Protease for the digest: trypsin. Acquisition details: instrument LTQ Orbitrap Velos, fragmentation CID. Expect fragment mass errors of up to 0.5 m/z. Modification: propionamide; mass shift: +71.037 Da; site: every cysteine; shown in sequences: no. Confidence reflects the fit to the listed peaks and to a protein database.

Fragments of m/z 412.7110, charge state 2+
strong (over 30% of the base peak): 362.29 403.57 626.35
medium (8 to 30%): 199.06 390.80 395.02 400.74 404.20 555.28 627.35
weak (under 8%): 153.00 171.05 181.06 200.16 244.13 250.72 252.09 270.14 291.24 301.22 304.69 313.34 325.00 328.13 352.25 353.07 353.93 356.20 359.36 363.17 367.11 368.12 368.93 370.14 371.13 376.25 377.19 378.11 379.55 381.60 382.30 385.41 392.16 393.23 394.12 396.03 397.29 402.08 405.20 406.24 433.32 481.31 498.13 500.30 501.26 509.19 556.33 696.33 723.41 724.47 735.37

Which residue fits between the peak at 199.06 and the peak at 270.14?
The step is 71.08; alanine (A) has residue mass 71.04 and matches it.

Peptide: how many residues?
Number of residues: 8.

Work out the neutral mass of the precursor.
That works out to 823.407 Da: (m/z − 1.00728) × 2.

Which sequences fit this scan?
TPAYTGSK
Confidence: secure

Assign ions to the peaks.
171.05 [a2] | 199.06 [b2] | 252.09 [b3-H2O] | 270.14 [b3] | 362.29 [y7²⁺] | 392.16 [y4] | 393.23 [y4 M+1] | 403.57 [precursor-H2O²⁺] | 555.28 [y5] | 556.33 [y5 M+1] | 626.35 [y6] | 627.35 [y6 M+1] | 723.41 [y7] | 724.47 [y7 M+1]

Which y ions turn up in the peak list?
y4, y5, y6 and y7.

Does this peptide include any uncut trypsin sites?
Missed cleavages: none.

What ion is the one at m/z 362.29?
Ion y7²⁺ is the peak at m/z 362.29: the last 7 residues (PAYTGSK), charge 2+.

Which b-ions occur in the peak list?
b2 and b3.